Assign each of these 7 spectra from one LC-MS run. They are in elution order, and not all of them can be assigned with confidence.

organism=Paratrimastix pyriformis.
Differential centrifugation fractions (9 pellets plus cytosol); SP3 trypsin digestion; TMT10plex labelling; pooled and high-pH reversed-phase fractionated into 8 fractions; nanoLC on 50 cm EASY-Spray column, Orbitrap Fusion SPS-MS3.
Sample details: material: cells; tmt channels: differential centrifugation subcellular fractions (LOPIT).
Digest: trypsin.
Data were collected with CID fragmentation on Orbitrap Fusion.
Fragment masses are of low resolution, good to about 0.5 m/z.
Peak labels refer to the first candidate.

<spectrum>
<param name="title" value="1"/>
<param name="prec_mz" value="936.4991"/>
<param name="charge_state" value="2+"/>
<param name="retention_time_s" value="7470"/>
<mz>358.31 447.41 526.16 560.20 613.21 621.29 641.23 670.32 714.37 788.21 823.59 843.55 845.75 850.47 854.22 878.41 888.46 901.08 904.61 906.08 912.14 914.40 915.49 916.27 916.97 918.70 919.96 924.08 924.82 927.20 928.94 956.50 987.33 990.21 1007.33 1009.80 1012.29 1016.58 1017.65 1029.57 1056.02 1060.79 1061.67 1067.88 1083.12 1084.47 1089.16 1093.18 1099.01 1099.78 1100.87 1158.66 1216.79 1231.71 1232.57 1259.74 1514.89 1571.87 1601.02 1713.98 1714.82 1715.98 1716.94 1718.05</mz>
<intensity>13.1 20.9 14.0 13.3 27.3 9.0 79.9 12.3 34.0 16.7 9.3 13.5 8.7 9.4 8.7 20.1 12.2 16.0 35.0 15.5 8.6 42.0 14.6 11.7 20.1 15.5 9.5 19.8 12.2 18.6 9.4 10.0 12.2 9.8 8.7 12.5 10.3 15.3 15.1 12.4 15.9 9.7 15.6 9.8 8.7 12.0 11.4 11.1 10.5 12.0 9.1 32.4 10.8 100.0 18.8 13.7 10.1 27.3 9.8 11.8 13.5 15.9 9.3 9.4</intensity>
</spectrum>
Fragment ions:
m/z 613.21: y(5)
m/z 714.37: y(6) +T
m/z 843.55: y(7) +E
m/z 956.50: y(8) +L
m/z 1084.47: y(9) +Q
m/z 1231.71: y(10) +F
m/z 1514.89: y(13) +PAD
m/z 1571.87: y(14) +G
m/z 358.31: b(2) +[+229.1629]-AG
m/z 526.16: b(4) +PA
m/z 641.23: b(5) +D
m/z 788.21: b(6) +F
m/z 1029.57: b(8) +QL
m/z 1158.66: b(9) +E
m/z 1259.74: b(10) +T
m/z 1232.57: y(10) M+1
Sequence: [+229.1629]-AGPADFQLETPMLPR
ID confidence: high, 99%
Monoisotopic mass: 1870.9814 Da
Mass error: +1.2 ppm
Source protein: Kinesin-like protein (PAPYR_3258, A0ABQ8UN57)
Organism: Paratrimastix pyriformis
Measured neutral mass: 1870.984 Da

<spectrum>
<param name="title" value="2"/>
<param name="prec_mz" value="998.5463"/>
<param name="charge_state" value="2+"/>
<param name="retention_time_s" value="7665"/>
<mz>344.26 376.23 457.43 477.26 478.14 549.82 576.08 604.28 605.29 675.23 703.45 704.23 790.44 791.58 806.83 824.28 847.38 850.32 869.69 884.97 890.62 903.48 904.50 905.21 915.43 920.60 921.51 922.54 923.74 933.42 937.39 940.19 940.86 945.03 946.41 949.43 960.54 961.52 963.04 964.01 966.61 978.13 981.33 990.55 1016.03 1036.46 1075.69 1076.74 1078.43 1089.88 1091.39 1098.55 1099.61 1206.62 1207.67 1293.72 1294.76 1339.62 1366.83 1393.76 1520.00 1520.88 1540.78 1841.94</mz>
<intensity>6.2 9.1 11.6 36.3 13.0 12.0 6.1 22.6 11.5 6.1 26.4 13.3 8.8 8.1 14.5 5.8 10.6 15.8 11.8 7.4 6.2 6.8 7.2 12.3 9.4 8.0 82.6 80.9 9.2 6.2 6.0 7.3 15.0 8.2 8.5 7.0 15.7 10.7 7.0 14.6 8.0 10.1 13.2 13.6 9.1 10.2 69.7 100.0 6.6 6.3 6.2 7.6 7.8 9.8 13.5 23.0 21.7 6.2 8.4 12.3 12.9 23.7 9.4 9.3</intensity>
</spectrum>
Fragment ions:
m/z 376.23: y(1) +K[+229.1629]
m/z 477.26: y(2) +T
m/z 824.28: y(5) +TMD
m/z 921.51: y(6) +P
m/z 1036.46: y(7) +D
m/z 1206.62: y(9) +GL
m/z 1293.72: y(10) +S
m/z 344.26: b(1) +[+229.1629]-N
m/z 457.43: b(2) +L
m/z 604.28: b(3) +F
m/z 703.45: b(4) +V
m/z 790.44: b(5) +S
m/z 847.38: b(6) +G
m/z 960.54: b(7) +L
m/z 1075.69: b(8) +D
m/z 1520.00: b(12)
m/z 903.48: y(6)-H2O
m/z 904.50: y(6)-NH3
m/z 478.14: y(2) M+1
m/z 605.29: b(3) M+1
m/z 961.52: b(7) M+1
m/z 1294.76: y(10) M+1
Sequence: [+229.1629]-NLFVSGLDPTMDTK[+229.1629]
ID confidence: high, 99%
Monoisotopic mass: 1995.0753 Da
Mass error: +1.4 ppm
Source protein: Polyadenylate-binding protein (PAPYR_3454, A0ABQ8UML7)
Organism: Paratrimastix pyriformis
Measured neutral mass: 1995.078 Da

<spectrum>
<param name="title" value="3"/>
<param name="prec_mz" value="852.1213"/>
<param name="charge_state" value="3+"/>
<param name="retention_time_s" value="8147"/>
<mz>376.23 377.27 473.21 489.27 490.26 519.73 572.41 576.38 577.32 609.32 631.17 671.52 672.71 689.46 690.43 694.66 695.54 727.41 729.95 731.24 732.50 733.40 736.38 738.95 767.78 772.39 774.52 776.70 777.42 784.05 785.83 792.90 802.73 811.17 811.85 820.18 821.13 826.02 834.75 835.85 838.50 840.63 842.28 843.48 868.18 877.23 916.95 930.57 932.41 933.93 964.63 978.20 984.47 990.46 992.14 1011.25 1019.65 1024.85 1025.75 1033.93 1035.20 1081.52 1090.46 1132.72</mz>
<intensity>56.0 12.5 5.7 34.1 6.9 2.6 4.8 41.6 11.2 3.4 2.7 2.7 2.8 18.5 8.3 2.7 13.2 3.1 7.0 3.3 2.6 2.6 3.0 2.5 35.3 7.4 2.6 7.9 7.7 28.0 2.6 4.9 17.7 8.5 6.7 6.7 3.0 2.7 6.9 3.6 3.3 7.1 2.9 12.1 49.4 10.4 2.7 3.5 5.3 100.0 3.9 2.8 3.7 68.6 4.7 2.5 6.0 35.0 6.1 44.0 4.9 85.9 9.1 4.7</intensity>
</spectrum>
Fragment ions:
m/z 376.23: y(1) +K[+229.1629]
m/z 489.27: y(2) +I
m/z 576.38: y(3) +S
m/z 689.46: y(4) +L
m/z 802.73: y(5) +L
m/z 695.54: b(9)++
m/z 877.23: b(12)++ +YSL
m/z 933.93: b(13)++ +L
m/z 990.46: b(14)++ +L
m/z 1033.93: b(15)++ +S
m/z 767.78: b(10)-H2O++
m/z 868.18: b(12)-H2O++
m/z 572.41: a(3)
m/z 377.27: y(1) M+1
m/z 490.26: y(2) M+1
m/z 577.32: y(3) M+1
m/z 690.43: y(4) M+1
Sequence: [+229.1629]-QEIEC[+57.0215]QN[+0.9840]QEYSLLLSIK[+229.1629]
ID confidence: low, 45%
Alternative assignments: [+229.1629]-QEIEC[+57.0215]Q[+0.9840]NQEYSLLLSIK[+229.1629] [very low, 25%]; [+229.1629]-QEIEC[+57.0215]QNQ[+0.9840]EYSLLLSIK[+229.1629] [very low, 10%]; [+229.1629]-Q[+0.9840]EIEC[+57.0215]QNQEYSLLLSIK[+229.1629] [very low, 5%]
Source protein: Keratin, type I cytoskeletal 9 (KRT9, P35527)
Organism: Homo sapiens
Measured neutral mass: 2553.342 Da

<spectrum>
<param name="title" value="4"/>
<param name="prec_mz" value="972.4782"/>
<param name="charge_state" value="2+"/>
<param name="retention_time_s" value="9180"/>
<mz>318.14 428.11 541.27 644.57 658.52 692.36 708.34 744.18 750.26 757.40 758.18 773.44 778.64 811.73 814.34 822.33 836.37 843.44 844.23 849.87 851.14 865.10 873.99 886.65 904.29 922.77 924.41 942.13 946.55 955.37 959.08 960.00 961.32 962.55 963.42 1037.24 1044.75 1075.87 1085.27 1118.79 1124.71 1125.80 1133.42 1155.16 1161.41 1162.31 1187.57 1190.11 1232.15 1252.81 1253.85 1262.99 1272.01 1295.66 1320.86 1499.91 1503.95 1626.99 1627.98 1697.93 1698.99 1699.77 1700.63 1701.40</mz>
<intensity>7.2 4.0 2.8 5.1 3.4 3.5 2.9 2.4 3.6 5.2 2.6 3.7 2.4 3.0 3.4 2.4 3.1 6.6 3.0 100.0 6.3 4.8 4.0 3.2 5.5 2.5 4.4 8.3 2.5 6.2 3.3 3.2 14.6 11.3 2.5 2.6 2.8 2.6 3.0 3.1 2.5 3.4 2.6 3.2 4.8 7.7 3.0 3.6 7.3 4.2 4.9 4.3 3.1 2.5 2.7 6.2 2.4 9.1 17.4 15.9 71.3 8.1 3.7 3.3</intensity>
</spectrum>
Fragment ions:
m/z 318.14: y(3) +APM
m/z 692.36: y(6) +DMQ
m/z 1187.57: y(10)
m/z 541.27: b(3) +[+229.1629]-VVL
m/z 757.40: b(5) +SE
m/z 961.32: b(7) +GF
m/z 1124.71: b(8) +Y
m/z 1252.81: b(9) +Q
m/z 1626.99: b(12) +DMQ
m/z 1697.93: b(13) +A
Sequence: [+229.1629]-VVLSEGFYQDMQAPM
ID confidence: fairly high, 90%
Monoisotopic mass: 1942.9372 Da
Mass error: +2.4 ppm
Source protein: beta-N-acetylhexosaminidase (PAPYR_883, A0ABQ8UT37)
Organism: Paratrimastix pyriformis
Measured neutral mass: 1942.942 Da

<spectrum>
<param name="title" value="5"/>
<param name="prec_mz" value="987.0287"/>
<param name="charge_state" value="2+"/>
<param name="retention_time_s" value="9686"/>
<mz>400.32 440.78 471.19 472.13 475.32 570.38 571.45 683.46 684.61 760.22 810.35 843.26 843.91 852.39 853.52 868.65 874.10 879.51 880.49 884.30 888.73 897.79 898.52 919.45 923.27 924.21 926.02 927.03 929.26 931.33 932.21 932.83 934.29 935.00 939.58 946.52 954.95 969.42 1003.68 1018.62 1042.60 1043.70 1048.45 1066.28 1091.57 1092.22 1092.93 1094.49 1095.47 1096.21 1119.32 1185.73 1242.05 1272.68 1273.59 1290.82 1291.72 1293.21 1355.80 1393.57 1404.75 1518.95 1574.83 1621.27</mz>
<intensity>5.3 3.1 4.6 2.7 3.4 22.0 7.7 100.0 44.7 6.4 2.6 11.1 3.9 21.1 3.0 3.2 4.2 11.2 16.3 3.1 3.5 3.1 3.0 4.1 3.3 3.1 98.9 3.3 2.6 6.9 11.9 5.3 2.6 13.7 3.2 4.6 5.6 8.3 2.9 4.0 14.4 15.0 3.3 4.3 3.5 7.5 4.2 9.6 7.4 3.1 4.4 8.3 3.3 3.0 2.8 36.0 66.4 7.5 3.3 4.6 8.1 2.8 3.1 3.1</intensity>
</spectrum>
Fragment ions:
m/z 931.33: y(8)
m/z 1094.49: y(9) +Y
m/z 1290.82: y(11) +PV
m/z 400.32: b(2) +[+229.1629]-AV
m/z 471.19: b(3) +A
m/z 570.38: b(4) +V
m/z 683.46: b(5) +I
m/z 879.51: b(7) +PV
m/z 1042.60: b(8) +Y
m/z 1355.80: b(11) +PTD
m/z 1518.95: b(12) +Y
m/z 571.45: b(4) M+1
m/z 684.61: b(5) M+1
m/z 1095.47: y(9) M+1
Sequence: [+229.1629]-AVAVIPVYPTDYTTFS
ID confidence: high, 99%
Monoisotopic mass: 1972.0396 Da
Mass error: +1.6 ppm
Source protein: Uncharacterized protein (PAPYR_8494, A0ABQ8UAJ0)
Organism: Paratrimastix pyriformis
Measured neutral mass: 1972.043 Da

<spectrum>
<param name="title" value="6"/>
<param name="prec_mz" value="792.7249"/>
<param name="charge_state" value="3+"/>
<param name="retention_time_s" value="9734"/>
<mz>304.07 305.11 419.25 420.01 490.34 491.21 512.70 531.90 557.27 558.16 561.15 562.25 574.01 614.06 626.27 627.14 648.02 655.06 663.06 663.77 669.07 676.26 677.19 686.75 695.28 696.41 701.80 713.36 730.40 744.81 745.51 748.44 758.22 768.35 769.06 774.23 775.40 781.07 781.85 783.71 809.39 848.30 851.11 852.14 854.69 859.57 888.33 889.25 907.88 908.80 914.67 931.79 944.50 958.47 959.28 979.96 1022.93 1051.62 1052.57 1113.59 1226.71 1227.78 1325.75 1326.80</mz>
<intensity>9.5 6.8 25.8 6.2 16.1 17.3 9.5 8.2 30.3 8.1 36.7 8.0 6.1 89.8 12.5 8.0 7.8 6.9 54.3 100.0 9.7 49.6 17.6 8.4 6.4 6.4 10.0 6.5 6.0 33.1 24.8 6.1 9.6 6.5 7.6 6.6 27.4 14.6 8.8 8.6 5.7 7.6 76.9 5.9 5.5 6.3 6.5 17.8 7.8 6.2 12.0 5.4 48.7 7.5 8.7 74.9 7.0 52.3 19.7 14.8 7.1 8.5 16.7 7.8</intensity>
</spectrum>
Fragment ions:
m/z 419.25: y(3) +DER
m/z 490.34: y(4) +A
m/z 561.15: y(5) +A
m/z 676.26: y(6) +D
m/z 1051.62: y(9) +YVI
m/z 1113.59: b(8)
m/z 1226.71: b(9) +L
m/z 614.06: b(9)++
m/z 1325.75: b(10) +V
m/z 663.77: b(10)++
m/z 744.81: b(11)++ +Y
m/z 851.11: b(13)++ +VI
m/z 979.96: b(16)++ +DAA
m/z 491.21: b(2)-NH3
m/z 809.39: b(5)-NH3
m/z 562.25: y(5) M+1
m/z 677.19: y(6) M+1
m/z 1052.57: y(9) M+1
m/z 1326.80: b(10) M+1
Sequence: [+229.1629]-N[+0.9840]YFGNTDALVYVIDAADER
ID confidence: fairly high, 85%
Alternative assignments: [+229.1629]-NYFGN[+0.9840]TDALVYVIDAADER [very low, 10%]
Monoisotopic mass: 2375.1484 Da
Mass error: +1.9 ppm
Source protein: ADP-ribosylation factor 1 (PAPYR_255, A0ABQ8UV91)
Organism: Paratrimastix pyriformis
Measured neutral mass: 2375.153 Da

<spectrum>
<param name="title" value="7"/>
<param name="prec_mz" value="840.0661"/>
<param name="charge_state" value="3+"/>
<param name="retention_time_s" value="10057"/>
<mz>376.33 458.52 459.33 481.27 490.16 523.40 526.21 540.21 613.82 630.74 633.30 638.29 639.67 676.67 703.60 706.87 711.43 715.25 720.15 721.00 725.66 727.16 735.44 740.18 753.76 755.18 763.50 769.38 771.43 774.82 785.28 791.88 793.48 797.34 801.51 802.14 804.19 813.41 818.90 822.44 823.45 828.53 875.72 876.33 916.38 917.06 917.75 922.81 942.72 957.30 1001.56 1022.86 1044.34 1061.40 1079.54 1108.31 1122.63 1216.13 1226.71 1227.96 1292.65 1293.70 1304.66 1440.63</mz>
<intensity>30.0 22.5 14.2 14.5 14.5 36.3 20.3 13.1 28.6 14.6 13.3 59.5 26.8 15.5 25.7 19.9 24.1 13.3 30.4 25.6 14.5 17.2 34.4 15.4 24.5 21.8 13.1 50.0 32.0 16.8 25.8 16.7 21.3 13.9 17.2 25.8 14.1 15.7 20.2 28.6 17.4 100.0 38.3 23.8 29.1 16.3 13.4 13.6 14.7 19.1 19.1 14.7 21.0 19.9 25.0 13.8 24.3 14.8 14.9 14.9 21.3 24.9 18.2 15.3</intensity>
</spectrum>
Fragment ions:
m/z 376.33: y(1) +K[+229.1629]
m/z 523.40: y(2) +M[+15.9949]
m/z 638.29: y(3) +D
m/z 769.38: y(4) +M
m/z 916.38: y(5) +F
m/z 1079.54: y(6) +Y
m/z 1226.71: y(7) +F
m/z 613.82: y(7)++
m/z 735.44: b(4)
m/z 822.44: b(5) +S
m/z 1122.63: b(8) +QN[+0.9840]G
m/z 1292.65: b(10) +GI
m/z 720.15: b(11)++ +F
m/z 802.14: b(12)++ +Y
m/z 875.72: b(13)++ +F
m/z 711.43: b(11)-H2O++
m/z 823.45: b(5) M+1
Sequence: [+229.1629]-FGWDSQN[+0.9840]GGIFYFMDM[+15.9949]K[+229.1629]
ID confidence: fairly high, 85%
Alternative assignments: [+229.1629]-FGWDSQ[+0.9840]NGGIFYFMDM[+15.9949]K[+229.1629] [very low, 10%]
Monoisotopic mass: 2517.1751 Da
Mass error: +0.6 ppm
Source protein: N-acylglucosamine 2-epimerase (PAPYR_3440, A0ABQ8UMJ9)
Organism: Paratrimastix pyriformis
Measured neutral mass: 2517.176 Da